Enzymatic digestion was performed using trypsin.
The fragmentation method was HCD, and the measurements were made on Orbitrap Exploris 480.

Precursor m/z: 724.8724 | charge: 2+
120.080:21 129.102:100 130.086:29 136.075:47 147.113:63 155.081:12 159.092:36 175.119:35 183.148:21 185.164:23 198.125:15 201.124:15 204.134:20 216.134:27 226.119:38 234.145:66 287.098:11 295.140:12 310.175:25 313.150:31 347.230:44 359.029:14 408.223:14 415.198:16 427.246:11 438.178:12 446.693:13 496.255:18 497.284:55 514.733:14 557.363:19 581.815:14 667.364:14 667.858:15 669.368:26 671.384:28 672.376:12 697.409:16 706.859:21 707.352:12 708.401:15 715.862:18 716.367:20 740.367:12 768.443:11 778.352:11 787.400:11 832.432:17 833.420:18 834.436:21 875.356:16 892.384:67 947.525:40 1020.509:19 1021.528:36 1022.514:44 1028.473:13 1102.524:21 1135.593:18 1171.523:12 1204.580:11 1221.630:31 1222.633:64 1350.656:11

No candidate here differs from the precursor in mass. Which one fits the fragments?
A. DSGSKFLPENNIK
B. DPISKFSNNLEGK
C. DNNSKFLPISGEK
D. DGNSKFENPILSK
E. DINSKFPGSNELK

It is D, DGNSKFENPILSK. Count of matched b and y ions: 3 for A, 3 for B, 2 for C, 12 for D and 2 for E.

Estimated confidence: confident
Labelled peaks: 120.080 -> immonium F, 129.102 -> y1-H2O, 130.086 -> y1-NH3, 147.113 -> y1, 216.134 -> y2-H2O, 234.145 -> y2, 287.098 -> b3, 347.230 -> y3, 438.178 -> b8-NH3^2, 446.693 -> b8^2, 557.363 -> y5, 581.815 -> y10^2, 667.364 -> y12^2, 715.862 -> p-H2O^2, 716.367 -> p-NH3^2, 778.352 -> b7, 875.356 -> b8-NH3, 892.384 -> b8, 947.525 -> y8, 1102.524 -> b10